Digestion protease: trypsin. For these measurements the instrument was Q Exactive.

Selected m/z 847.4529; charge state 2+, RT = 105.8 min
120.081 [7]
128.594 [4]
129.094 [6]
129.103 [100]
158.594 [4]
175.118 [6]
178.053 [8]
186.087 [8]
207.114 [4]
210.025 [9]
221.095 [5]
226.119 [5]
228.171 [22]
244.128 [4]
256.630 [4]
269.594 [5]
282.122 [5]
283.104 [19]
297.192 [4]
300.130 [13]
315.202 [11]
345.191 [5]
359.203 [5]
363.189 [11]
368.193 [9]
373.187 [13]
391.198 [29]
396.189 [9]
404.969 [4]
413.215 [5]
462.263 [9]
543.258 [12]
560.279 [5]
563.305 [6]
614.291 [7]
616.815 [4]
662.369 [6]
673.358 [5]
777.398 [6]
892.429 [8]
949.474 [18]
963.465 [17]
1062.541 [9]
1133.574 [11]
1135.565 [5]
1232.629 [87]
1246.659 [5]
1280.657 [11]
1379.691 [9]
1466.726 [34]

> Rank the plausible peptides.
VKSFPSVFELNSPSR
Match confidence: 99%

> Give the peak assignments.
1232.629 is y11 | 1466.726 is y13 | 228.171 is b2 | 949.474 is y8 | 543.258 is y5-NH3 | 315.202 is b3 | 1379.691 is y12 | 462.263 is b4 | 120.081 is Imm-F | 175.118 is y1 | 359.203 is y3 | 1135.565 is y10 | 560.279 is y5 | 673.358 is y6 | 616.815 is y11²⁺ | 297.192 is b3-H2O